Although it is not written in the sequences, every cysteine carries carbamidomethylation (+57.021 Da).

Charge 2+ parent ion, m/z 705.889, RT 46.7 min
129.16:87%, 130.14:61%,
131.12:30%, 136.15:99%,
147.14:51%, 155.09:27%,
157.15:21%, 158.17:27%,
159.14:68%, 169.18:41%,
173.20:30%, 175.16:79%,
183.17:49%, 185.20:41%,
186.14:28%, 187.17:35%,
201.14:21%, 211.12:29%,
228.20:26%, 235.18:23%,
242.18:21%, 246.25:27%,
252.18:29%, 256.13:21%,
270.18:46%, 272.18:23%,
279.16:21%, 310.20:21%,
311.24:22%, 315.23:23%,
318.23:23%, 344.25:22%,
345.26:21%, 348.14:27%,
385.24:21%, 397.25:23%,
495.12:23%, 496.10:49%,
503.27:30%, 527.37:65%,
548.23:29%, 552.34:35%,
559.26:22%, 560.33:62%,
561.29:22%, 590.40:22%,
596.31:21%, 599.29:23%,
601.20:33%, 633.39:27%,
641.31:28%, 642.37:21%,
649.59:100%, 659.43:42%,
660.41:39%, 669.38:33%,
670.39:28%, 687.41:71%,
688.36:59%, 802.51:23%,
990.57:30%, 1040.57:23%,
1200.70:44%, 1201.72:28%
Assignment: LPPLHELDVSYK 99%
Molecular formula: C66H103N15O19
Matched intensity: 32%
Bond coverage: 8 of 11
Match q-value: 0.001
Protein: 3-beta hydroxysteroid dehydrogenase/isomerase domain-containing protein (Tb10.05.0070, Q388N6)
Position in protein: 401-412
Species: Trypanosoma brucei
Precursor neutral mass: 1409.763 Da
Peak assignments:
129.16:87% "y1-H2O", 130.14:61% "unknown",
131.12:30% "unknown", 136.15:99% "Y immonium",
147.14:51% "y1", 155.09:27% "unknown",
157.15:21% "unknown", 158.17:27% "unknown",
159.14:68% "unknown", 169.18:41% "unknown",
173.20:30% "unknown", 175.16:79% "unknown",
183.17:49% "a2", 185.20:41% "unknown",
186.14:28% "unknown", 187.17:35% "unknown",
201.14:21% "unknown", 211.12:29% "b2",
228.20:26% "unknown", 235.18:23% "unknown",
242.18:21% "unknown", 246.25:27% "unknown",
252.18:29% "unknown", 256.13:21% "unknown",
270.18:46% "unknown", 272.18:23% "unknown",
279.16:21% "unknown", 310.20:21% "y2",
311.24:22% "unknown", 315.23:23% "unknown",
318.23:23% "unknown", 344.25:22% "b6++",
345.26:21% "unknown", 348.14:27% "unknown",
385.24:21% "unknown", 397.25:23% "y3",
495.12:23% "unknown", 496.10:49% "unknown",
503.27:30% "unknown", 527.37:65% "unknown",
548.23:29% "unknown", 552.34:35% "y9++",
559.26:22% "unknown", 560.33:62% "unknown",
561.29:22% "unknown", 590.40:22% "unknown",
596.31:21% "unknown", 599.29:23% "unknown",
601.20:33% "unknown", 633.39:27% "unknown",
641.31:28% "unknown", 642.37:21% "unknown",
649.59:100% "y11++", 659.43:42% "unknown",
660.41:39% "unknown", 669.38:33% "b6-H2O",
670.39:28% "unknown", 687.41:71% "b6",
688.36:59% "unknown", 802.51:23% "unknown",
990.57:30% "y8", 1040.57:23% "unknown",
1200.70:44% "y10", 1201.72:28% "y10 M+1"

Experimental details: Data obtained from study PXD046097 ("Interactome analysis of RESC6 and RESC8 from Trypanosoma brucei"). The sample was taken from Trypanosoma brucei. Sample conditions: strain: procyclic form 29-13; material: mitochondrial extract; extract: streptavidin pulldown of biotinylated proteins; genotype: RESC8-TurboID, RESC14 RNAi. Proteins were proteolysed with trypsin. Which instrument and fragmentation? Orbitrap Fusion Lumos and HCD. Fragment tolerance: 0.5 m/z.